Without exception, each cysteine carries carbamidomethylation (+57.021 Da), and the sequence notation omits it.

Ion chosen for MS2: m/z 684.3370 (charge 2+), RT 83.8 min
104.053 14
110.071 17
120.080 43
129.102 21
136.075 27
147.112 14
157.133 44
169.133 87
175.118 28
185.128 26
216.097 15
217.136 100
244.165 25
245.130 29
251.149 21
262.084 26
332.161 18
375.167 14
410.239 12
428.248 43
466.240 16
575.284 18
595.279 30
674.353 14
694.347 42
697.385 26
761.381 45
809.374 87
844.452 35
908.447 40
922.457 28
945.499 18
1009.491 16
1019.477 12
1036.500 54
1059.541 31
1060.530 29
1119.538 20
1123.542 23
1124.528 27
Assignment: IMNTFSVM[+15.9949]PSPK, 0.75
Matched peaks: 104.053 [immonium M], 120.080 [immonium F], 129.102 [y1-H2O], 147.112 [y1], 217.136 [a2], 244.165 [y2], 245.130 [b2], 410.239 [y4-H2O], 428.248 [y4], 575.284 [y5], 674.353 [y6], 697.385 [y7-CH4SO], 761.381 [y7], 844.452 [y8-CH4SO], 908.447 [y8], 945.499 [y9-CH4SO], 1009.491 [y9], 1019.477 [b9-H2O], 1059.541 [y10-CH4SO], 1123.542 [y10]

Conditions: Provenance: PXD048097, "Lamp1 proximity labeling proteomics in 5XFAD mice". The sample under study is from Mus musculus. The sample: treatment: proximity labeling with Lamp1 bait. Proteins were subjected to digestion with trypsin. MS instrument: Q Exactive | fragmentation: HCD.